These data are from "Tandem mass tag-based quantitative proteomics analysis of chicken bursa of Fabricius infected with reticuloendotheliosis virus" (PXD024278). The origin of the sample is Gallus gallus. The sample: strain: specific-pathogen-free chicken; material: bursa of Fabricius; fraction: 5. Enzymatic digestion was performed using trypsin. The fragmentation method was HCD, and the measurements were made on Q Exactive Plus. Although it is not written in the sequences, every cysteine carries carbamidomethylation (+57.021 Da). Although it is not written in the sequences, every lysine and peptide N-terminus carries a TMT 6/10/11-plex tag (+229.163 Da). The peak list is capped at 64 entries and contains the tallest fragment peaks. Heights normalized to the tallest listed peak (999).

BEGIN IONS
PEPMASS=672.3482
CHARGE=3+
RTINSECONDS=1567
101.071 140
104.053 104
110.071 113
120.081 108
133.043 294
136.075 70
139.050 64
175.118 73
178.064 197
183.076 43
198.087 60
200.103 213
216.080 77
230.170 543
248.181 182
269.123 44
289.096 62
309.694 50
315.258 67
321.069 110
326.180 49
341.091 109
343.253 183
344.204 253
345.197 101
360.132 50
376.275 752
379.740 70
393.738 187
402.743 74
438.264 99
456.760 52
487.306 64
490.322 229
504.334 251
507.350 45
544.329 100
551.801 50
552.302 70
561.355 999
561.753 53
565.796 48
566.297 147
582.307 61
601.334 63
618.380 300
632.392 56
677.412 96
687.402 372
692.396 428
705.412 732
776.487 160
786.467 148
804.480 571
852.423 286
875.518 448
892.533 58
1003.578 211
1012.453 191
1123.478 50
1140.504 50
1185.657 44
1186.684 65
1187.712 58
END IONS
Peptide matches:
1) LFQSVAQCCMGQK [99%]
Calculated mass: 2014.0204 Da
Precursor mass error: +1.2 ppm
Cleavages seen: 12 of 12
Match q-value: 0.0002
Protein match: CCR4-NOT transcription complex subunit 1 (CNOT1, A0A8V0ZE30)
Precursor neutral mass: 2014.023 Da
Assigned peaks: imm Q at 101.07; imm M at 104.05; imm F at 120.08; imm C(cam) at 133.04; int AQ at 200.10; cleaved tag at 230.17; int QC at 289.10; a1+ at 315.26; int CC at 321.07; b1+ at 343.25; int AQC at 360.13; y1+ at 376.28; y2-NH3+ at 487.31; b2+ at 490.32; y2+ at 504.33; y3-NH3+ at 544.33; y3+ at 561.36; b3+ at 618.38; a4+ at 677.41; b4-H2O+ at 687.40; y4+ at 692.40; b4+ at 705.41; a5+ at 776.49; b5-H2O+ at 786.47; b5+ at 804.48; y5+ at 852.42; b6+ at 875.52; b7+ at 1003.58; y6+ at 1012.45; y7-NH3+ at 1123.48; y7+ at 1140.50